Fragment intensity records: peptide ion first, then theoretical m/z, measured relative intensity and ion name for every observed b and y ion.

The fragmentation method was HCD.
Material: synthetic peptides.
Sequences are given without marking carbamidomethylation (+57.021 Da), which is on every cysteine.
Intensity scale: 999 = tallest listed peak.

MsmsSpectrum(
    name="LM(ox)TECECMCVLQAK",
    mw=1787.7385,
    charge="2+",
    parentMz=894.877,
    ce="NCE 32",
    mz=[147.113, 218.150, 261.127, 346.208, 362.174, 459.293, 558.361, 718.392, 849.432, 1009.463, 1138.505, 1298.536, 1427.579, 1528.626],
    h=[190, 500, 999, 440, 320, 829, 320, 380, 410, 519, 490, 869, 420, 799],
    assignment=["y(1)", "y(2)", "b(2)", "y(3)", "b(3)", "y(4)", "y(5)", "y(6)", "y(7)", "y(8)", "y(9)", "y(10)", "y(11)", "y(12)"]
)

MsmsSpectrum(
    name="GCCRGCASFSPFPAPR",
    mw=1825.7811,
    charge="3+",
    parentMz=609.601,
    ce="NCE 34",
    mz=[175.119, 220.634, 272.172, 342.695, 440.262, 534.191, 587.330, 684.383, 725.356, 771.415, 805.372, 822.280, 909.312, 918.483, 1005.515, 1056.381, 1143.413],
    h=[500, 40, 140, 130, 969, 40, 300, 999, 40, 340, 50, 130, 140, 160, 70, 80, 80],
    assignment=["y(1)", "y(4)^2", "y(2)", "y(6)^2", "y(4)", "b(4)", "y(5)", "y(6)", "y(13)^2", "y(7)", "y(14)^2", "b(7)", "b(8)", "y(8)", "y(9)", "b(9)", "b(10)"]
)

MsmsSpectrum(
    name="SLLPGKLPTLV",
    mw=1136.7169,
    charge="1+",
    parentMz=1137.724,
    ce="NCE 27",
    mz=[201.123, 314.207, 411.260, 429.271, 542.355, 596.377, 670.450, 709.461, 806.513, 824.524, 907.561, 937.608, 1020.645],
    h=[20, 30, 10, 70, 60, 90, 30, 999, 50, 470, 30, 60, 140],
    assignment=["b(2)", "b(3)", "b(4)", "y(4)", "y(5)", "b(6)", "y(6)", "b(7)", "b(8)", "y(8)", "b(9)", "y(9)", "b(10)"]
)

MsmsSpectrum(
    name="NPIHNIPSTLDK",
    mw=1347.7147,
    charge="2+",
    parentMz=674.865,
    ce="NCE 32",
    mz=[147.113, 212.103, 262.140, 325.187, 375.224, 462.246, 476.271, 512.775, 563.304, 569.317, 576.289, 601.812, 617.843, 660.356, 689.373, 773.440, 786.426, 873.458, 887.483, 974.505, 1024.542, 1137.626, 1202.616],
    h=[270, 160, 380, 460, 130, 190, 80, 509, 40, 100, 210, 30, 260, 999, 340, 240, 20, 30, 440, 50, 789, 100, 50],
    assignment=["y(1)", "b(2)", "y(2)", "b(3)", "y(3)", "b(4)", "y(4)", "y(9)^2", "y(5)", "y(10)^2", "b(5)", "b(11)^2", "y(11)^2", "y(6)", "b(6)", "y(7)", "b(7)", "b(8)", "y(8)", "b(9)", "y(9)", "y(10)", "b(11)"]
)

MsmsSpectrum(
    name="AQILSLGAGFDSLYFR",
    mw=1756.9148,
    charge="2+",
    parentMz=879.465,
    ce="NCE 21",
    mz=[175.119, 200.103, 313.187, 322.187, 426.271, 485.251, 513.303, 598.335, 626.387, 666.833, 683.409, 685.367, 723.375, 754.446, 779.917, 800.394, 811.467, 843.946, 947.462, 958.536, 1004.484, 1073.563, 1075.521, 1132.542, 1160.595, 1245.626, 1273.679, 1332.658, 1436.742, 1445.742, 1558.826, 1583.810],
    h=[70, 420, 599, 160, 290, 190, 200, 20, 240, 20, 110, 110, 90, 210, 190, 160, 70, 10, 140, 40, 599, 30, 270, 999, 20, 260, 40, 460, 30, 200, 70, 10],
    assignment=["y(1)", "b(2)", "b(3)", "y(2)", "b(4)", "y(3)", "b(5)", "y(4)", "b(6)", "y(12)^2", "b(7)", "y(5)", "y(13)^2", "b(8)", "y(14)^2", "y(6)", "b(9)", "y(15)^2", "y(7)", "b(10)", "y(8)", "b(11)", "y(9)", "y(10)", "b(12)", "y(11)", "b(13)", "y(12)", "b(14)", "y(13)", "y(14)", "b(15)"]
)

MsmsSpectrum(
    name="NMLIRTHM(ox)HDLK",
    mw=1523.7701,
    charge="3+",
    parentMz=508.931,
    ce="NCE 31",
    mz=[147.113, 246.091, 260.197, 330.163, 359.175, 375.224, 433.737, 507.255, 512.283, 527.267, 575.784, 583.809, 633.298, 640.351, 659.318, 689.840, 705.871, 729.408, 796.377, 866.466, 1013.502],
    h=[270, 200, 649, 10, 100, 50, 20, 20, 70, 90, 40, 440, 410, 999, 60, 30, 180, 20, 10, 20, 20],
    assignment=["y(1)", "b(2)", "y(2)", "y(5)^2", "b(3)", "y(3)", "b(7)^2", "b(8)^2", "y(4)", "y(8)^2", "b(9)^2", "y(9)^2", "b(10)^2", "y(10)^2", "y(5)", "b(11)^2", "y(11)^2", "b(6)", "y(6)", "b(7)", "b(8)"]
)

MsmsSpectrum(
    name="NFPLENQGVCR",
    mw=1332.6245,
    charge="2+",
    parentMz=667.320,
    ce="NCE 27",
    mz=[175.119, 262.119, 335.150, 359.171, 491.239, 536.764, 610.298, 619.298, 733.341, 862.384, 975.468, 1072.520],
    h=[10, 60, 30, 30, 50, 999, 60, 30, 90, 130, 70, 470],
    assignment=["y(1)", "b(2)", "y(2)", "b(3)", "y(4)", "y(9)^2", "y(10)^2", "y(5)", "y(6)", "y(7)", "y(8)", "y(9)"]
)

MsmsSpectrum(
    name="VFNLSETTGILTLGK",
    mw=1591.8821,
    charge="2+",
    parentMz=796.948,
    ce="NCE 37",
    mz=[147.113, 204.134, 247.144, 317.218, 361.187, 418.266, 474.271, 531.350, 644.434, 690.346, 701.456, 802.503, 903.551, 1032.594, 1119.626, 1232.710, 1346.753],
    h=[120, 619, 999, 380, 919, 649, 110, 509, 80, 30, 250, 200, 280, 180, 400, 90, 80],
    assignment=["y(1)", "y(2)", "b(2)", "y(3)", "b(3)", "y(4)", "b(4)", "y(5)", "y(6)", "b(6)", "y(7)", "y(8)", "y(9)", "y(10)", "y(11)", "y(12)", "y(13)"]
)

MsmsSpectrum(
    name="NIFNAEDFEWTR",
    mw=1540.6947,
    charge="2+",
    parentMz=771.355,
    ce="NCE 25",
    mz=[175.119, 228.134, 276.167, 375.203, 462.246, 489.246, 560.283, 584.257, 591.289, 657.791, 689.325, 714.333, 738.357, 804.352, 853.384, 982.427, 1053.464, 1167.506, 1314.575],
    h=[40, 549, 90, 210, 120, 60, 110, 10, 90, 180, 30, 20, 130, 10, 220, 380, 380, 589, 999],
    assignment=["y(1)", "b(2)", "y(2)", "b(3)", "y(3)", "b(4)", "b(5)", "y(9)^2", "y(4)", "y(10)^2", "b(6)", "y(11)^2", "y(5)", "b(7)", "y(6)", "y(7)", "y(8)", "y(9)", "y(10)"]
)

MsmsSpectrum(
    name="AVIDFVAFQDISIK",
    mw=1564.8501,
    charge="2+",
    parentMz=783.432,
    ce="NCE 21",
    mz=[147.113, 171.113, 260.197, 284.197, 347.229, 399.224, 460.313, 546.292, 575.340, 584.324, 641.838, 645.361, 698.380, 703.398, 716.398, 850.467, 863.466, 921.504, 991.525, 1020.572, 1106.552, 1167.641, 1219.636, 1282.668, 1306.668, 1395.752],
    h=[140, 290, 80, 170, 460, 220, 70, 450, 160, 50, 10, 440, 300, 260, 250, 569, 90, 999, 50, 450, 60, 170, 110, 290, 20, 110],
    assignment=["y(1)", "b(2)", "y(2)", "b(3)", "y(3)", "b(4)", "y(4)", "b(5)", "y(5)", "y(10)^2", "y(11)^2", "b(6)", "y(12)^2", "y(6)", "b(7)", "y(7)", "b(8)", "y(8)", "b(9)", "y(9)", "b(10)", "y(10)", "b(11)", "y(11)", "b(12)", "y(12)"]
)

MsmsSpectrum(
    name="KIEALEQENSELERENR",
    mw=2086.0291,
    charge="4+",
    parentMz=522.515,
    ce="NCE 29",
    mz=[175.119, 242.186, 287.656, 289.162, 342.700, 352.178, 371.229, 406.729, 408.720, 418.204, 442.266, 468.555, 473.241, 516.757, 555.350, 573.779, 638.300, 684.393, 702.329, 766.850, 812.451, 941.494],
    h=[84, 42, 21, 74, 42, 32, 74, 21, 137, 21, 410, 32, 252, 410, 536, 999, 873, 231, 494, 116, 84, 21],
    assignment=["y(1)", "b(2)", "y(4)^2", "y(2)", "b(6)^2", "y(5)^2", "b(3)", "b(7)^2", "y(6)^2", "y(3)", "b(4)", "y(11)^3", "y(7)^2", "y(8)^2", "b(5)", "y(9)^2", "y(10)^2", "b(6)", "y(11)^2", "y(12)^2", "b(7)", "b(8)"]
)